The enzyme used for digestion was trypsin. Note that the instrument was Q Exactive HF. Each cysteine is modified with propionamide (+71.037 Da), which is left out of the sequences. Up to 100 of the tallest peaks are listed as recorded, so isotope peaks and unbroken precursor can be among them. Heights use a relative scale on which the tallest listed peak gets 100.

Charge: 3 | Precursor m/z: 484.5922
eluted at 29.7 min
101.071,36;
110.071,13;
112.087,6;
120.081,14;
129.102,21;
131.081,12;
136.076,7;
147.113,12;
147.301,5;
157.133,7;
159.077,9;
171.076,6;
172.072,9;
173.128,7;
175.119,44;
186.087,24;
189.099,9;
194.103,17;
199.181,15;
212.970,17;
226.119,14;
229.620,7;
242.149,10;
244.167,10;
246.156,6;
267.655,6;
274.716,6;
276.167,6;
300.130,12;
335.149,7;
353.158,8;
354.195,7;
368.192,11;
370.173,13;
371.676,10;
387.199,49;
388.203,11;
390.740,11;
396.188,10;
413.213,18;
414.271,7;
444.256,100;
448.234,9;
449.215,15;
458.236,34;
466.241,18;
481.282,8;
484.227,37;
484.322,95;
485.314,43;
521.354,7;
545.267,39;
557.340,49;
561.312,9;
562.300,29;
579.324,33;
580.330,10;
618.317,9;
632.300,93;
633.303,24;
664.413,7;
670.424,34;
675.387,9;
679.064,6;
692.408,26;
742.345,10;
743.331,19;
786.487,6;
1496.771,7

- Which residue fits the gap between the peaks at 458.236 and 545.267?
  A residue mass of 87.032, that of serine (S), matches the observed gap of 87.031.

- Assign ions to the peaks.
  175.119 y1 +R; 387.199 y3 +PD; 194.103 y3++; 458.236 y4 +A; 229.620 y4++; 545.267 y5 +S; 632.300 y6 +S; 353.158 b3 +QSH; 466.241 b4 +L; 579.324 b5 +L; 692.408 b6 +L; 370.173 y3-NH3; 742.345 y7-H2O; 743.331 y7-NH3; 371.676 y7-H2O++; 335.149 b3-H2O; 448.234 b4-H2O; 449.215 b4-NH3; 561.312 b5-H2O; 562.300 b5-NH3; 675.387 b6-NH3; 101.071 a1; 664.413 a6; 131.081 int(SA-CO); 159.077 int(SA); 242.149 int(LQ); 110.071 immonium H; 112.087 immonium R-NH3; 388.203 y3 isotope; 580.330 b5 isotope; 633.303 y6 isotope

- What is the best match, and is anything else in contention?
  QSHLLLQSSAPDR (0.99)
Looks chimeric with: GGGQIIPTAR/2 at m/z 485.28, with 172.072 b3; 246.156 y2; 300.130 b4; 413.213 b5; 444.256 y4; 557.340 y5; 670.424 y6